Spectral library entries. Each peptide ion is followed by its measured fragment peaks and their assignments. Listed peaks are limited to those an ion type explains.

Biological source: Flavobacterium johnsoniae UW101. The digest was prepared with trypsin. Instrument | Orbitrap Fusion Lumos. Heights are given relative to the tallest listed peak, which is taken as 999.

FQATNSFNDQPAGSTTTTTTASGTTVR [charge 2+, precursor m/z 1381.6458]
{175.118, 105} (y1)
{216.098, 46} (internal-TN)
{262.119, 36} (internal-FN)
{274.187, 49} (y2)
{276.134, 147} (b2)
{330.144, 32} (b3-NH3)
{347.171, 72} (b3)
{349.150, 28} (internal-NSF)
{358.136, 32} (internal-NDQ)
{374.169, 31} (internal-ATNS)
{375.236, 55} (y3)
{505.201, 36} (internal-FNDQ)
{533.305, 131} (y5)
{545.234, 40} (b5-NH3)
{620.336, 237} (y6)
{649.291, 31} (b6)
{691.373, 127} (y7)
{779.339, 49} (b7-NH3)
{792.419, 191} (y8)
{893.467, 208} (y9)
{910.406, 31} (b8)
{994.513, 167} (y10)
{1008.406, 31} (b9-NH3)
{1025.431, 46} (b9)
{1095.561, 161} (y11)
{1135.478, 39} (b10-H2O)
{1136.456, 30} (b10-NH3)
{1153.487, 28} (b10)
{1196.607, 177} (y12)
{1297.653, 174} (y13)
{1384.688, 125} (y14)
{1441.709, 315} (y15)
{1512.745, 82} (y16)
{1591.788, 74} (y17-H2O)
{1609.796, 999} (y17)
{1720.823, 46} (y18-NH3)
{1737.852, 85} (y18)
{1738.855, 135} (y18+i)
{1852.881, 74} (y19)
{1966.926, 54} (y20)
{1967.920, 76} (y20+i)
Probability correct: 0.99

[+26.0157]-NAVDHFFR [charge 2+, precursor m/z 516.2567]
{110.071, 95} (imm. H)
{113.071, 223} (a1)
{141.066, 142} (b1)
{175.119, 156} (y1)
{184.108, 575} (a2)
{212.103, 833} (b2)
{253.094, 75} (internal-DH)
{283.177, 97} (a3)
{285.135, 44} (internal-HF)
{303.661, 122} (y4^2)
{311.171, 56} (b3)
{322.188, 133} (y2)
{361.175, 90} (y5^2)
{400.163, 43} (internal-DHF)
{410.709, 56} (y6^2)
{446.227, 83} (y7^2)
{469.256, 250} (y3)
{507.745, 121} (p-NH3^2)
{563.256, 40} (b5)
{606.315, 792} (y4)
{703.331, 59} (y5-H2O)
{704.322, 65} (y5-NH3)
{721.341, 999} (y5)
{802.400, 72} (y6-H2O)
{803.386, 49} (y6-NH3)
{820.410, 624} (y6)
{891.446, 58} (y7)
Probability correct: 0.90